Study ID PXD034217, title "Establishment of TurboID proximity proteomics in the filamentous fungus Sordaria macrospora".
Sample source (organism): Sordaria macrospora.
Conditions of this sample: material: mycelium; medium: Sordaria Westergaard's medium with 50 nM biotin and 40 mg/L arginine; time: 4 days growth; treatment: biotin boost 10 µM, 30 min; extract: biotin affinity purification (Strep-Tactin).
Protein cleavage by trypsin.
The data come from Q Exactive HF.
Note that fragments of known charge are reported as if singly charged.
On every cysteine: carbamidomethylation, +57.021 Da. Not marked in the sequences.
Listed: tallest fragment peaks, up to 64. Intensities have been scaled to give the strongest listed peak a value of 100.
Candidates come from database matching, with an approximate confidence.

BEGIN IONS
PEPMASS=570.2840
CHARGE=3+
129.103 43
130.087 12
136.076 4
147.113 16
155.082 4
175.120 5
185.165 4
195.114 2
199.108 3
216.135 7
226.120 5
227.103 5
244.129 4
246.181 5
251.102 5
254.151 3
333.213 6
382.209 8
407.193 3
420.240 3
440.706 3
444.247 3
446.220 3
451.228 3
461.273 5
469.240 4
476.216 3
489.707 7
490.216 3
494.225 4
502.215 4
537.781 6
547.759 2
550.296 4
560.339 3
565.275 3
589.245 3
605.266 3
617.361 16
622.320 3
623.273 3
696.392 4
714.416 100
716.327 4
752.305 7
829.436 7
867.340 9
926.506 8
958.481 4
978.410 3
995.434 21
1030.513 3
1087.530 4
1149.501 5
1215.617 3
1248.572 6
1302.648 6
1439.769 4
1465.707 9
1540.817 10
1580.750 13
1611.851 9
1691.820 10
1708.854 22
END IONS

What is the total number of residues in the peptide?
Number of residues: 15.

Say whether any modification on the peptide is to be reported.
No, none.

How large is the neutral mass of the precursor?
1707.830 Da, which is the difference m/z − 1.00728 multiplied by 3.

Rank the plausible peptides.
KDYSKEEDPGVQSVK, probability 99%

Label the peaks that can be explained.
129.103	y1-H2O
130.087	y1-NH3
136.076	Y immonium
147.113	y1
155.082	internal PG
216.135	a2
226.120	b2-H2O
227.103	b2-NH3
244.129	b2
246.181	y2
251.102	internal YS
254.151	internal PGV
333.213	y3
382.209	internal PGVQ
407.193	b3
440.706	b7²⁺
444.247	y4-NH3
461.273	y4
469.240	internal PGVQS
476.216	b4-H2O
489.707	b8-NH3²⁺
494.225	b4
502.215	internal KEED
560.339	y5
617.361	y6
622.320	b5
696.392	y7-H2O
714.416	y7
829.436	y8
958.481	y9
978.410	b8-NH3
995.434	b8
1087.530	y10
1149.501	b10
1215.617	y11
1248.572	b11
1302.648	y12
1465.707	y13
1580.750	y14

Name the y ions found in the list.
y1, y2, y3, y4, y5, y6, y7, y8, y9, y10, y11, y12, y13 and y14.